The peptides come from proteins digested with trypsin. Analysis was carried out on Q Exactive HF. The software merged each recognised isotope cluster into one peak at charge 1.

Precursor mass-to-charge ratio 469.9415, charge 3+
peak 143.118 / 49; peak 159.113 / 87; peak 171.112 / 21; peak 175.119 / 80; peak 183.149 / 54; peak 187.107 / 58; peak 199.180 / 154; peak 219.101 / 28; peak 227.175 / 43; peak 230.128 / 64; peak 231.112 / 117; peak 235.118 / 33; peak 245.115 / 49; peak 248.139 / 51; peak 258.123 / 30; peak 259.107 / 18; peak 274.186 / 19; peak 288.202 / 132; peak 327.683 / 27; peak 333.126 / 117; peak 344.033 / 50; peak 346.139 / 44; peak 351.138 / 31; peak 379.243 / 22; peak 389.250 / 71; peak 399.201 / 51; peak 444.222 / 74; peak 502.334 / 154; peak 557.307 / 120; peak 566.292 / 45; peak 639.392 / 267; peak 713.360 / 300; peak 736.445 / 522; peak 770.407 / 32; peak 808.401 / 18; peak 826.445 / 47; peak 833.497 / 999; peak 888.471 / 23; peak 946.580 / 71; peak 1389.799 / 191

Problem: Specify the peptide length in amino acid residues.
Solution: Its length is 12 residues.

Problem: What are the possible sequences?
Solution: QFSVLPPHILTR - firm, 99%

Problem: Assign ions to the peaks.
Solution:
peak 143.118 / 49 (none); peak 159.113 / 87 (internal SV-CO); peak 171.112 / 21 (none); peak 175.119 / 80 (y(1)); peak 183.149 / 54 (none); peak 187.107 / 58 (internal SV); peak 199.180 / 154 (internal IL-CO); peak 219.101 / 28 (none); peak 227.175 / 43 (internal IL); peak 230.128 / 64 (none); peak 231.112 / 117 (none); peak 235.118 / 33 (internal PH); peak 245.115 / 49 (none); peak 248.139 / 51 (a(2)); peak 258.123 / 30 (b(2)-H2O); peak 259.107 / 18 (b(2)-NH3); peak 274.186 / 19 (none); peak 288.202 / 132 (none); peak 327.683 / 27 (none); peak 333.126 / 117 (none); peak 344.033 / 50 (none); peak 346.139 / 44 (b(3)-NH3); peak 351.138 / 31 (none); peak 379.243 / 22 (none); peak 389.250 / 71 (y(3)); peak 399.201 / 51 (none); peak 444.222 / 74 (b(4)-H2O); peak 502.334 / 154 (y(4)); peak 557.307 / 120 (b(5)-H2O); peak 566.292 / 45 (none); peak 639.392 / 267 (y(5)); peak 713.360 / 300 (none); peak 736.445 / 522 (y(6)); peak 770.407 / 32 (none); peak 808.401 / 18 (none); peak 826.445 / 47 (none); peak 833.497 / 999 (y(7)); peak 888.471 / 23 (b(8)-H2O); peak 946.580 / 71 (y(8)); peak 1389.799 / 191 (none)

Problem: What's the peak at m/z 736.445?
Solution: That's y(6) at m/z 736.445, in other words the last 6 residues (PHILTR), charge 1+.

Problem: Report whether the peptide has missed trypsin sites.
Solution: Missed sites: 0.